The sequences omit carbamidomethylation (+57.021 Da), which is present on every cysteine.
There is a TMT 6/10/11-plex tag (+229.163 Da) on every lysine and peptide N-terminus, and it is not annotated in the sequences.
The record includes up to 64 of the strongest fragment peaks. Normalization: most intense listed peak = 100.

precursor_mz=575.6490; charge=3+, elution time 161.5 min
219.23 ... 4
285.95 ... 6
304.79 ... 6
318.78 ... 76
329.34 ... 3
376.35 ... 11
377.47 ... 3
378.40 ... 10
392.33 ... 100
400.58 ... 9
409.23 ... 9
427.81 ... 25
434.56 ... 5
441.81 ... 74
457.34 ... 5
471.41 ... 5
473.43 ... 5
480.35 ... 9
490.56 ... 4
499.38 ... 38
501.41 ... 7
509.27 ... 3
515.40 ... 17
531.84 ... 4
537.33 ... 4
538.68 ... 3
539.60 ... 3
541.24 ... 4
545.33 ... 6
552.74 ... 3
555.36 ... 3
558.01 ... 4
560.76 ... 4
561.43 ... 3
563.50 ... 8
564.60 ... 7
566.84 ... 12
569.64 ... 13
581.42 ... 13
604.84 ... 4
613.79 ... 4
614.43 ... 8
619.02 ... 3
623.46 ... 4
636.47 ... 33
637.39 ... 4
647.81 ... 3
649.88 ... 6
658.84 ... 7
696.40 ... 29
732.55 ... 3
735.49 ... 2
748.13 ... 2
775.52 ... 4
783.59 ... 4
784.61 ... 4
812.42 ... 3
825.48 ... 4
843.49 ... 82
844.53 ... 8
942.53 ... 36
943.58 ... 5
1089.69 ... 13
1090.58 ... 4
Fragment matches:
409.23	y3 +FSR
480.35	y4 +A
581.42	y5 +T
696.40	y6 +D
843.49	y7 +F
942.53	y8 +V
1089.69	y9 +F
545.33	y9^2+
499.38	b3 +IGV
636.47	b4 +H
318.78	b4^2+
783.59	b5 +F
392.33	b5^2+
441.81	b6^2+ +V
515.40	b7^2+ +F
623.46	b9^2+ +DT
732.55	b11^2+ +AF
825.48	y7-H2O
471.41	a3
569.64	parent-H2O^3+
637.39	b4 iso1
844.53	y7 iso1
943.58	y8 iso1
1090.58	y9 iso1
Assignment: IGVHFVFDTAFSR (prob. 99%)
Elemental formula: C79[13C]4H122N19[15N]O20
Mass error: +0.2 ppm
Intensity explained: 73%
Bond coverage: 9 of 12
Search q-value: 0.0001
Species: Homo sapiens
Precursor neutral mass: 1723.925 Da
Order not shown by the fragments: I1-V3, S12-R13

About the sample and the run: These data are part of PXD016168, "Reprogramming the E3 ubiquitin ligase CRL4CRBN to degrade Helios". Sample source (organism): Homo sapiens. The sample: run type: fraction series; strain: Jurkat; material: cells; health: T-cell acute lymphoblastic leukemia cell line; time: 4 hours; tmt channels: vehicle (DMSO) x3, ALV1 1 µM, ALV2 1 µM; fraction: 11. Enzyme: trypsin. Instrument: Orbitrap Fusion Lumos (fragmentation by CID). Expect fragment mass errors of up to 0.5 m/z.